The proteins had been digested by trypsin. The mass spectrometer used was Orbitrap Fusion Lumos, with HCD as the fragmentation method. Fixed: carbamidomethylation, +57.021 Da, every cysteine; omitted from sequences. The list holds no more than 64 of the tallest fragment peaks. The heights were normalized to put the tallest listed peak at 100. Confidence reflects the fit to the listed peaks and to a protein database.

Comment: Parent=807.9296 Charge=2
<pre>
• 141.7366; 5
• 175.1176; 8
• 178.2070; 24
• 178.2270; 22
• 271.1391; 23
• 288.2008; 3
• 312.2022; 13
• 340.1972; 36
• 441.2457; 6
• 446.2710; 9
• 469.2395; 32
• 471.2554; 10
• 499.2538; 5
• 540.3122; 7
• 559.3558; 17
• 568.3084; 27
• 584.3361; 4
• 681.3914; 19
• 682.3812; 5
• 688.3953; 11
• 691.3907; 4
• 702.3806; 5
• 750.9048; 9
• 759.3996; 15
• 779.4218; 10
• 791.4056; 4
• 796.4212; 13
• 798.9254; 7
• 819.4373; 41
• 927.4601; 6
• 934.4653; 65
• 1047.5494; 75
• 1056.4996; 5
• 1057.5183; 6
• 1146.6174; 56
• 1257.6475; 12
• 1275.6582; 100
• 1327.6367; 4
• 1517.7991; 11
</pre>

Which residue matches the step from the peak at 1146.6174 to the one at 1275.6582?
A difference of 129.0408 is observed; it matches glutamate (E), residue mass 129.0426.

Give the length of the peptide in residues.
The peptide is 13 residues long.

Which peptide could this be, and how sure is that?
1) PK[GG]EVIDMELSALR: 99%

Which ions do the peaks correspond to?
175.1176: y1
288.2008: y2
446.2710: y4
559.3558: y5
688.3953: y6
819.4373: y7
934.4653: y8
1047.5494: y9
1146.6174: y10
1275.6582: y11
1517.7991: y12
759.3996: y12(2+)
340.1972: b2
469.2395: b3
568.3084: b4
681.3914: b5
796.4212: b6
927.4601: b7
1056.4996: b8
1257.6475: y11-H2O
312.2022: a2
441.2457: a3
540.3122: a4
798.9254: p-H2O(2+)
471.2554: internal K[GG]EV
584.3361: internal K[GG]EVI

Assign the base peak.
That's y11 at m/z 1275.6582, in other words the last 11 residues (EVIDMELSALR), charge 1+.